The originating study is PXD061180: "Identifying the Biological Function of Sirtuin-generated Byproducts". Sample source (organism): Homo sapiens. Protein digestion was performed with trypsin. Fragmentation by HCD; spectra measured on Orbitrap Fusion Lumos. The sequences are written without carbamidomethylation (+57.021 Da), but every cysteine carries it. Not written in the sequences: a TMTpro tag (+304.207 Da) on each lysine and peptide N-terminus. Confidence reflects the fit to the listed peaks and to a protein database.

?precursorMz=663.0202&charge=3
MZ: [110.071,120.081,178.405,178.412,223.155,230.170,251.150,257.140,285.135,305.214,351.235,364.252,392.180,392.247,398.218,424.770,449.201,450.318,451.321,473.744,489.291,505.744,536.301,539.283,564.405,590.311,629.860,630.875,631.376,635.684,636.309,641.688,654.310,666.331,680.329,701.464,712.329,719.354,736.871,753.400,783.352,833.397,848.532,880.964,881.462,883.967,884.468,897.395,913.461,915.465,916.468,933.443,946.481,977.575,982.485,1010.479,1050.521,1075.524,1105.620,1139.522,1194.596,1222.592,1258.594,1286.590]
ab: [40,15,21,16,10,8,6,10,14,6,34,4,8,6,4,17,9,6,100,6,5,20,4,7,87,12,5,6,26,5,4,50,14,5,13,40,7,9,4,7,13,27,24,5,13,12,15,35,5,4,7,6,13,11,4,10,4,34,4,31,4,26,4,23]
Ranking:
  SM(ox)DENLEFHIK [99%]
Matched intensity: 75%; Bonds covered: 10 of 10; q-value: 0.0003; Termini: one end was not made by the enzyme; Order taken from the database: none
Labelled peaks: 451.321 is y1; 564.405 is y2; 701.464 is y3; 351.235 is y3++; 848.532 is y4; 424.770 is y4++; 977.575 is y5; 489.291 is y5++; 392.247 is b1; 539.283 is b2; 654.310 is b3; 783.352 is b4; 897.395 is b5; 1010.479 is b6; 1139.522 is b7; 1286.590 is b8; 712.329 is b9++; 590.311 is b3-CH4SO; 719.354 is b4-CH4SO; 833.397 is b5-CH4SO; 946.481 is b6-CH4SO; 1075.524 is b7-CH4SO; 1222.592 is b8-CH4SO; 364.252 is a1; 982.485 is a6; 1258.594 is a8; 641.688 is precursor-CH4SO+++; 223.155 is int HI-CO; 251.150 is int HI; 257.140 is int FH-CO; 285.135 is int FH; 398.218 is int FHI; 110.071 is H immonium; 120.081 is F immonium; 305.214 is intact tag